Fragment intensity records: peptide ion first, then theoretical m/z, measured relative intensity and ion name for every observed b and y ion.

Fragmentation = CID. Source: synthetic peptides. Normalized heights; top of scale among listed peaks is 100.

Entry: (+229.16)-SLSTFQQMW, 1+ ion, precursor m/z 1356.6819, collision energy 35
mz:1021.552 int:100 = b(7), mz:1152.592 int:99 = b(8), mz:893.493 int:43 = b(6), mz:765.434 int:22 = b(5), mz:618.366 int:13 = b(4), mz:517.318 int:8 = b(3), mz:430.286 int:5 = b(2), mz:1040.487 int:1 = y(8)

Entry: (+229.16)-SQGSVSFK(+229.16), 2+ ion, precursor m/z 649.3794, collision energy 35
mz:610.376 int:100 = y(3), mz:853.498 int:82 = y(6), mz:376.276 int:76 = y(1), mz:688.383 int:64 = b(5), mz:589.314 int:56 = b(4), mz:523.344 int:47 = y(2), mz:775.415 int:40 = b(6), mz:981.557 int:37 = y(7), mz:709.445 int:35 = y(4), mz:445.261 int:34 = b(2)
mz:317.202 int:33 = b(1), mz:796.477 int:33 = y(5), mz:502.282 int:28 = b(3), mz:922.483 int:27 = b(7), mz:427.253 int:9 = y(6)²⁺, mz:398.742 int:5 = y(5)²⁺, mz:491.282 int:3 = y(7)²⁺, mz:355.226 int:2 = y(4)²⁺

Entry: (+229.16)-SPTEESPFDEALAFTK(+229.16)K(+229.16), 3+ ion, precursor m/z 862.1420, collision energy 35
mz:1134.612 int:100 = y(16)²⁺, mz:683.429 int:48 = y(8)²⁺, mz:773.388 int:41 = b(5), mz:981.650 int:41 = y(4), mz:834.581 int:33 = y(3), mz:1052.687 int:33 = y(5), mz:906.519 int:31 = y(12)²⁺, mz:1219.568 int:26 = b(9), mz:1104.541 int:25 = b(8), mz:618.908 int:21 = y(7)²⁺
mz:644.345 int:19 = b(4), mz:733.534 int:17 = y(2), mz:971.040 int:17 = y(13)²⁺, mz:317.202 int:16 = b(1), mz:526.847 int:16 = y(5)²⁺, mz:491.328 int:15 = y(4)²⁺, mz:1165.771 int:13 = y(6), mz:376.276 int:12 = y(1), mz:1419.648 int:9 = b(11), mz:1348.611 int:8 = b(10)
mz:417.794 int:7 = y(3)²⁺, mz:583.389 int:7 = y(6)²⁺, mz:740.942 int:7 = y(9)²⁺, mz:515.303 int:6 = b(3), mz:1365.851 int:6 = y(8), mz:1532.732 int:6 = b(12), mz:814.477 int:5 = y(10)²⁺, mz:1236.808 int:5 = y(7), mz:1035.562 int:4 = y(14)²⁺, mz:1086.085 int:4 = y(15)²⁺
mz:1603.769 int:4 = b(13), mz:1724.999 int:4 = y(11), mz:367.270 int:3 = y(2)²⁺, mz:1480.878 int:3 = y(9), mz:1750.837 int:3 = b(14)

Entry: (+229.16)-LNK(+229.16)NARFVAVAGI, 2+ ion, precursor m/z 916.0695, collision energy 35
mz:786.493 int:100 = b(10)²⁺, mz:822.011 int:86 = b(11)²⁺, mz:850.522 int:71 = b(12)²⁺, mz:736.959 int:69 = b(9)²⁺, mz:701.440 int:35 = b(8)²⁺, mz:687.925 int:24 = y(11)²⁺, mz:651.906 int:16 = b(7)²⁺, mz:578.372 int:13 = b(6)²⁺, mz:814.555 int:8 = b(3), mz:744.946 int:7 = y(12)²⁺
mz:1488.885 int:7 = y(12), mz:1017.584 int:6 = y(10), mz:343.254 int:5 = b(1), mz:832.504 int:5 = y(8), mz:928.598 int:4 = b(4), mz:1472.910 int:4 = b(9), mz:903.541 int:3 = y(9), mz:999.635 int:3 = b(5), mz:1374.842 int:3 = y(11), mz:457.297 int:2 = b(2)
mz:529.334 int:2 = y(6), mz:1155.736 int:2 = b(6), mz:1401.873 int:2 = b(8), mz:359.229 int:1 = y(4), mz:416.756 int:1 = y(8)²⁺, mz:1571.979 int:1 = b(10)